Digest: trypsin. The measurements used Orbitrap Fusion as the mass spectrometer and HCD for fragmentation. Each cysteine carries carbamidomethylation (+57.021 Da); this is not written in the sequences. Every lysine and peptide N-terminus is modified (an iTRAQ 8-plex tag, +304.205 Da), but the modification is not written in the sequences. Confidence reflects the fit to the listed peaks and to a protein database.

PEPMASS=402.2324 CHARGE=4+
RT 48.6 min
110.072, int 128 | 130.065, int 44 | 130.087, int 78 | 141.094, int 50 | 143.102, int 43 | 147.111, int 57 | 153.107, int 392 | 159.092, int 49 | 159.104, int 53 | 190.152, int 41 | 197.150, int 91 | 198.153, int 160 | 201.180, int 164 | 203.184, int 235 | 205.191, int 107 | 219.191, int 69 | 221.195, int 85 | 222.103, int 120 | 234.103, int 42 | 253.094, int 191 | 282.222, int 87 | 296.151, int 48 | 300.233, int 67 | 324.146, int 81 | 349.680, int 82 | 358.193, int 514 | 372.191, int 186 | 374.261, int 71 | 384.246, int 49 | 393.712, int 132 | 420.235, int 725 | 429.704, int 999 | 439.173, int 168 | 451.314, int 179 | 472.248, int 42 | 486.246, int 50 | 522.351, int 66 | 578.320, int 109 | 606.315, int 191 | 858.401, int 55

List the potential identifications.
DWHDLIAK
Probability: 99%
Competing matches: none

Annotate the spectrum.
451.314 = y_1, 522.351 = y_2, 420.235 = b_1, 606.315 = b_2, 372.191 = b_3²⁺, 858.401 = b_4, 429.704 = b_4²⁺, 486.246 = b_5²⁺, 253.094 = int. HD, 296.151 = int. WH-CO, 324.146 = int. WH, 439.173 = int. WHD, 110.072 = imm. H, 159.092 = imm. W

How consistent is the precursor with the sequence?
Calc. m/z 402.2357, error -8.1 ppm.

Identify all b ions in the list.
b1, b2, b3, b4 and b5.

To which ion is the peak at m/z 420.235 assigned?
The signal at m/z 420.235 is annotated b_1: the first residue (D), charge 1+.

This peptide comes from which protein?
Nebulin isoform 3 (A0A481BBQ7), residues 1270 to 1277; it is shared, with other genes numbering 42.